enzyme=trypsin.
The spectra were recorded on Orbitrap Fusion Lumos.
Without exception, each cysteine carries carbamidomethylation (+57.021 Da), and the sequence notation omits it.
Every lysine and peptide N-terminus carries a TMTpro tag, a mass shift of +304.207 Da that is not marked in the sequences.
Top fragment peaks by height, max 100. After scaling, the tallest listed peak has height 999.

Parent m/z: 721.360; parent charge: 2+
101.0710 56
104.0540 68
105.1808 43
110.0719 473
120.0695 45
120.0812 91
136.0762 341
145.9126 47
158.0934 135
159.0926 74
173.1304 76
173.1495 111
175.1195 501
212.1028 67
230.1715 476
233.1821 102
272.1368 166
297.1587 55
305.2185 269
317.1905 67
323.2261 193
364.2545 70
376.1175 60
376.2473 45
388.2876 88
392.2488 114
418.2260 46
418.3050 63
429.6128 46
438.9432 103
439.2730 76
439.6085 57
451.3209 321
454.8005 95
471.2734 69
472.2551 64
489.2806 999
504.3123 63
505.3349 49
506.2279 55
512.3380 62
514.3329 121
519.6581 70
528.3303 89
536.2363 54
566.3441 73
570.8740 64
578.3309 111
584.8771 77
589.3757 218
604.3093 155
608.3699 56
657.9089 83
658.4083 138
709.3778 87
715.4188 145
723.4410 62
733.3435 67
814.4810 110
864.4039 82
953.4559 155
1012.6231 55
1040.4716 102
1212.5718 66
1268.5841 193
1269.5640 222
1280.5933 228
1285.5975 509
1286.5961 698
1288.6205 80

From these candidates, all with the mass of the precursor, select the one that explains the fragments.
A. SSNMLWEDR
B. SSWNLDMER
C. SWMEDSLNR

C

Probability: 0.99
Interpreted peaks: 175.1195 = y1; 489.2806 = y4; 604.3093 = y5; 733.3435 = y6; 864.4039 = y7; 392.2488 = b1; 578.3309 = b2; 709.3778 = b3; 953.4559 = b5; 1040.4716 = b6; 158.0934 = y1-NH3; 272.1368 = y2-NH3; 471.2734 = y4-H2O; 472.2551 = y4-NH3; 364.2545 = a1; 376.1175 = internal-MED; 104.0540 = Imm-M; 159.0926 = Imm-W; 305.2185 = intact tag